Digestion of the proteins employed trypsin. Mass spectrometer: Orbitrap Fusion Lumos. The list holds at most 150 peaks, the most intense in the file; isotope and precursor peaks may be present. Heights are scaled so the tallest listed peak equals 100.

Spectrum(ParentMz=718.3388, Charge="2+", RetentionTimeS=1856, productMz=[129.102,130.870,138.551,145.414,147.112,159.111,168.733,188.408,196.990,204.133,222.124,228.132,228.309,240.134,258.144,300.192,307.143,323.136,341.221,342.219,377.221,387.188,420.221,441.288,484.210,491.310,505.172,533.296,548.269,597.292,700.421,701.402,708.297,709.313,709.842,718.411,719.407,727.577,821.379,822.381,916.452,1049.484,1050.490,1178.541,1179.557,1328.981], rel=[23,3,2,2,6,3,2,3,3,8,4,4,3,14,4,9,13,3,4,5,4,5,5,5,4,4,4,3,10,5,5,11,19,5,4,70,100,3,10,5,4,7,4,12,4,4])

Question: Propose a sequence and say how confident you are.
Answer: EKEDLLC[+57.0215]GATDGK [confident, 99%]

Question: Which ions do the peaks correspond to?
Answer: y1-H2O 129.102, y1 147.112, y2 204.133, b2-H2O 240.134, b2 258.144, b3 387.188, y6 548.269, b5-H2O 597.292, y7 708.297, y8 821.379, y8 iso1 822.381, y9-H2O 916.452, y10 1049.484, y10 iso1 1050.490, y11 1178.541

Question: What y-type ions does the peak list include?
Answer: y1, y2, y6, y7, y8, y10 and y11.

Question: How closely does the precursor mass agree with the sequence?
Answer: Error in ppm: -2.1 (calculated m/z 718.3403).

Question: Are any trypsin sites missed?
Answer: The missed-cleavage count is 1, with no cut after K2.